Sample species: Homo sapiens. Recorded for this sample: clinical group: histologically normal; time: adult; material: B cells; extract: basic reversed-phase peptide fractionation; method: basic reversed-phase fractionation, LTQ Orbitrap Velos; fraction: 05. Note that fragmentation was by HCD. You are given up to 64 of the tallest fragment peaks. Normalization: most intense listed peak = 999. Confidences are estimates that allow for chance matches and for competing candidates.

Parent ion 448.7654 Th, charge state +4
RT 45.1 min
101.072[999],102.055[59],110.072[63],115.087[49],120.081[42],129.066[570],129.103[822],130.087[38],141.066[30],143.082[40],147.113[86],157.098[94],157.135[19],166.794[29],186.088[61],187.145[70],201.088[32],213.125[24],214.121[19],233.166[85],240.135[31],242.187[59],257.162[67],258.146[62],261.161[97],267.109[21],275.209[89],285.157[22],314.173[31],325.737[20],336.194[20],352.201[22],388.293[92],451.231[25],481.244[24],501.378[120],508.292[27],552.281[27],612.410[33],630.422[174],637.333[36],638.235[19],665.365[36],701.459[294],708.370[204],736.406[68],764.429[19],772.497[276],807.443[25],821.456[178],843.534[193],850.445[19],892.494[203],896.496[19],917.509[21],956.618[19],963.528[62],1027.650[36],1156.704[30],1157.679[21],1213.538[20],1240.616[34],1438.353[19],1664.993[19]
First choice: GAGVTLHEALAAAELLKK, probability 99%
Mods: none | Formula: C80H138N22O24 | Precursor error: +3.9 ppm | Backbone bonds with an ion: 14 of 17 | Neutral mass: 1791.032 Da
Identified fragments: 101.072 -> a2, 102.055 -> immonium E, 110.072 -> immonium H, 115.087 -> AA-CO internal, 129.066 -> b2, 129.103 -> y1-H2O, 130.087 -> y1-NH3, 143.082 -> AA internal, 147.113 -> y1, 157.098 -> GV internal, 186.088 -> b3, 201.088 -> EA internal, 214.121 -> AAA internal, 240.135 -> GVT-H2O internal, 242.187 -> LK internal, 257.162 -> a4, 258.146 -> GVT internal, 267.109 -> HE internal, 275.209 -> y2, 285.157 -> b4, 314.173 -> EAL internal, 352.201 -> TLH internal, 388.293 -> y3, 451.231 -> LHEA internal, 481.244 -> TLHE internal, 501.378 -> y4, 612.410 -> y5-H2O, 630.422 -> y5, 637.333 -> b14-H2O²⁺, 701.459 -> y6, 772.497 -> y7, 843.534 -> y8, 956.618 -> y9, 1027.650 -> y10, 1156.704 -> y11